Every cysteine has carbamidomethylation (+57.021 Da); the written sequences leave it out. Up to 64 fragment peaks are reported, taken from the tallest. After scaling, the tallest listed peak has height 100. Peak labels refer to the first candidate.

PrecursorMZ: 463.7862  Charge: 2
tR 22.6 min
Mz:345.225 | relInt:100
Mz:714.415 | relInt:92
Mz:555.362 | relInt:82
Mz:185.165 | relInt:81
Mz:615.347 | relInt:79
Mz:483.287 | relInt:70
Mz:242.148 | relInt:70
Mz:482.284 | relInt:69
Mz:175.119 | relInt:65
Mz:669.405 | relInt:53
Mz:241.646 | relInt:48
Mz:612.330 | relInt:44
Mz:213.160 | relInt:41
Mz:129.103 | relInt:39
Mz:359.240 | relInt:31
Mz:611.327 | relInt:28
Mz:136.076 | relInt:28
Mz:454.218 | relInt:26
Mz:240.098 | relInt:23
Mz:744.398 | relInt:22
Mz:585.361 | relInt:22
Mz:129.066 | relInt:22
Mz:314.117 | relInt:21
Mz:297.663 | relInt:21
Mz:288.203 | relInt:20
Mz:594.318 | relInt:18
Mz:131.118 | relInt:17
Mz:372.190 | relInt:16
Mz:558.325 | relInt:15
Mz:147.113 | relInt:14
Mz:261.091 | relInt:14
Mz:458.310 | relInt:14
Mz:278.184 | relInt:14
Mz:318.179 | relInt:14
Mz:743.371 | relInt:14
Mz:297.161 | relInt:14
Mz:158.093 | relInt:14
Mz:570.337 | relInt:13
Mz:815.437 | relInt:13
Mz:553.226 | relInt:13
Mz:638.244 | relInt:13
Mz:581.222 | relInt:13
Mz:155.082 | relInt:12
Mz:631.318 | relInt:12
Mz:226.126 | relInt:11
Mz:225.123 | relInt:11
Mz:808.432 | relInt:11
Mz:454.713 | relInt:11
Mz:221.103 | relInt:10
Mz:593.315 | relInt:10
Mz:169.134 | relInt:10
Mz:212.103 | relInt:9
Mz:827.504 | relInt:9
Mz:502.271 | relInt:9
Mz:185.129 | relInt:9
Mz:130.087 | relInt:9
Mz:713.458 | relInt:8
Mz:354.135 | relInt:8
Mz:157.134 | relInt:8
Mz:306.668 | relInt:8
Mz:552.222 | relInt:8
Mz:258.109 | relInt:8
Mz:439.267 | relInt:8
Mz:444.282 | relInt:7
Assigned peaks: 147.113 [y(1)], 444.282 [y(4)], 558.325 [y(6)], 615.347 [y(7)], 714.415 [y(8)], 827.504 [y(9)], 213.160 [b(2)], 129.103 [y(1)-H2O], 130.087 [y(1)-NH3], 242.148 [y(5)-H2O++], 185.165 [a(2)], 212.103 [GGP internal]
Interpretation: VLVGGGPVTK
Certainty: 99%
Next best: nothing close
Mods: none
Precursor error: -2.0 ppm
Share of listed intensity explained: 28%
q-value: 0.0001
Order not fixed by the main ion series: P7-T9
Probable co-eluting peptide: EQNPVALR/2 at m/z 463.76, with 175.119 [y(1)], 258.109 [b(2)], 288.203 [y(2)], 359.240 [y(3)], 458.310 [y(4)], 555.362 [y(5)], 669.405 [y(6)]

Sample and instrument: Species sampled: Moorella thermoacetica ATCC 39073. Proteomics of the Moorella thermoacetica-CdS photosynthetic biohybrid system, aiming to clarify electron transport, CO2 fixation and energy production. Sample details: strain: ATCC 39073. For digestion, trypsin was used. Instrument: Orbitrap Fusion Lumos; fragmentation: HCD.